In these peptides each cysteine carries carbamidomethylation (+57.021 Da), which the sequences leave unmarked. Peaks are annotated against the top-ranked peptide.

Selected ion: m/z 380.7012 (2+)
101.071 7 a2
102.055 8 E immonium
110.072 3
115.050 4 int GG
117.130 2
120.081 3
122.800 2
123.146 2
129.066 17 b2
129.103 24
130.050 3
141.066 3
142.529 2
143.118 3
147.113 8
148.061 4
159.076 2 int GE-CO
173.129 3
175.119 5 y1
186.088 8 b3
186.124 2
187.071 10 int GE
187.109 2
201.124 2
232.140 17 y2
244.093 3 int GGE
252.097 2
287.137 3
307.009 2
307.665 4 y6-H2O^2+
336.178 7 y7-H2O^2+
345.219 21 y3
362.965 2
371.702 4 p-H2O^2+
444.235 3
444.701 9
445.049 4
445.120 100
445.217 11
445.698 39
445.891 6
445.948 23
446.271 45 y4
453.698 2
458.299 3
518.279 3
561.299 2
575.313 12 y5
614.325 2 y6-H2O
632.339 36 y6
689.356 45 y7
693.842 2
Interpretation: AGGETLGR
Confidence in the match: near certain, 99%
Modifications: none
Cleavages seen: 7 of 7
Specificity: one end was not made by the enzyme
Order not fixed by the main ion series: none

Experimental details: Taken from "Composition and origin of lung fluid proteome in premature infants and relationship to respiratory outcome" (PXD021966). Sample: Homo sapiens. The sample: material: tracheal aspirate; clinical group: intubated premature infant with lung injury. The peptides result from digestion with trypsin. Setup: Q Exactive, HCD.